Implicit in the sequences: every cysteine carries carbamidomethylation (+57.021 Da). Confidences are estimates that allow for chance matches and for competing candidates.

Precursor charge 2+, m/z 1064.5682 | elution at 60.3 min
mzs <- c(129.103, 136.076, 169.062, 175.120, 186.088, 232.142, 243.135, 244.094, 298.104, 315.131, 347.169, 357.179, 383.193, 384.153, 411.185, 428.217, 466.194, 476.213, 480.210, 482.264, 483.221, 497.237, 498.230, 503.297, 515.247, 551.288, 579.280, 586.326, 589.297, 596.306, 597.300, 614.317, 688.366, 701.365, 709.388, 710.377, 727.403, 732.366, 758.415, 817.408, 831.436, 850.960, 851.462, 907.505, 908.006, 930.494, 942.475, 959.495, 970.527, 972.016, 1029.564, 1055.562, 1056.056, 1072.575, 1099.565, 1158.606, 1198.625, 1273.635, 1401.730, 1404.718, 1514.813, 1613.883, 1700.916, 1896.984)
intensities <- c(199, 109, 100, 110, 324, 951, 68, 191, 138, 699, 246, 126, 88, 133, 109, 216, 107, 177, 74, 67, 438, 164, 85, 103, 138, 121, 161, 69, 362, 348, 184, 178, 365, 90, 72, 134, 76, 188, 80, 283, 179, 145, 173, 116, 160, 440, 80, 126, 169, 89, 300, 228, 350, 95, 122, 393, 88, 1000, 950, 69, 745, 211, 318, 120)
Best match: ANELSVLKDEVLEVLEDGR [99%]
Modified residues: none | Precursor mass error: +7.5 ppm | Explained intensity: 80% | Cleavages seen: 17 of 18 | Protein: Epidermal growth factor receptor kinase substrate 8-like protein 2 (EPS8L2, Q9H6S3) | Location: 508-526
Peak labels:
| m/z | ion |
|---|---|
| 1273.635 | y11 |
| 232.142 | y2 |
| 1401.730 | y12 |
| 1514.813 | y13 |
| 315.131 | b3 |
| 930.494 | y8 |
| 1158.606 | y10 |
| 688.366 | y6 |
| 589.297 | y5 |
| 1056.056 | precursor-NH3^2+ |
| 596.306 | b6-H2O |
| 186.088 | b2 |
| 1700.916 | y15 |
| 1029.564 | y9 |
| 817.408 | y7 |
| 347.169 | y3 |
| 1055.562 | precursor-H2O^2+ |
| 428.217 | b4 |
| 1613.883 | y14 |
| 244.094 | int NE |
| 614.317 | b6 |
| 476.213 | y4 |
| 851.462 | y15^2+ isotope |
| 970.527 | b9 |
| 497.237 | b5-H2O |
| 908.006 | y16^2+ isotope |
| 850.960 | y15^2+ |
| 515.247 | b5 |
| 298.104 | b3-NH3 |
| 710.377 | b7-NH3 |
| 357.179 | int NEL |
| 1099.565 | b10 |
| 1896.984 | b17 |
| 907.505 | y16^2+ |
| 175.120 | y1 |
| 169.062 | b2-NH3 |
| 701.365 | y12^2+ |
| 972.016 | y17^2+ |
| 727.403 | b7 |
| 709.388 | b7-H2O |
| 586.326 | a6 |
| 243.135 | int EL |

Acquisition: Sample species: Homo sapiens. Fragmentation: HCD.